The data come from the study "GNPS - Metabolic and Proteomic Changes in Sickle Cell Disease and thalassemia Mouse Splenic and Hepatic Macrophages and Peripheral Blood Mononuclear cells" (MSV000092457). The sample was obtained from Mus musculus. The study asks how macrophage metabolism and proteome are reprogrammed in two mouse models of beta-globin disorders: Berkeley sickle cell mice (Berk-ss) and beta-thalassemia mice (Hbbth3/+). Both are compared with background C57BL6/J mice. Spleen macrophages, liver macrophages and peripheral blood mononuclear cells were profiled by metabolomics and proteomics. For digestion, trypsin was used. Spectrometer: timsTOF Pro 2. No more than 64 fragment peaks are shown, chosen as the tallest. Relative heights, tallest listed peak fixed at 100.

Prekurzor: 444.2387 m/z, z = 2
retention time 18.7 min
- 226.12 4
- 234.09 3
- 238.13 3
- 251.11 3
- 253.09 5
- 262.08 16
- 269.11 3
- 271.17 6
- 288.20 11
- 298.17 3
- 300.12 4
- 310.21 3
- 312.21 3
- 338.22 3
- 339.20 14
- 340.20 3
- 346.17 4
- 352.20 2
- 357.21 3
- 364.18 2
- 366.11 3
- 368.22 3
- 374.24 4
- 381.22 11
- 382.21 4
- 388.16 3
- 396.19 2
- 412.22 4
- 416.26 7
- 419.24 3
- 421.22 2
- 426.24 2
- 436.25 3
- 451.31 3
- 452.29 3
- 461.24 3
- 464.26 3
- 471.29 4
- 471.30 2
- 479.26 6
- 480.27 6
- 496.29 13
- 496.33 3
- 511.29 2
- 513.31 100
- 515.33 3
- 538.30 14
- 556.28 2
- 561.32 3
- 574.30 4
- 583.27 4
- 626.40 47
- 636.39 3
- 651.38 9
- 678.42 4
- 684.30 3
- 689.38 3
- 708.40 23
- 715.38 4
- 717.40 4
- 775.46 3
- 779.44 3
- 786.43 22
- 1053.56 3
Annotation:
288.20,y2
416.26,y3
513.31,y4
626.40,y5
786.43,y6
262.08,b2
271.17,y2-NH3
496.29,y4-NH3
234.09,a2
226.12,internal PQ
Ranking:
* TC(cam)LPQIR: very strong
Calculated monoisotopic mass: 886.4695 Da | Precursor mass error: -7.5 ppm | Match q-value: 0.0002 | Protein match: Copine-3 (Cpne3, Q8BT60) | Species: Mus musculus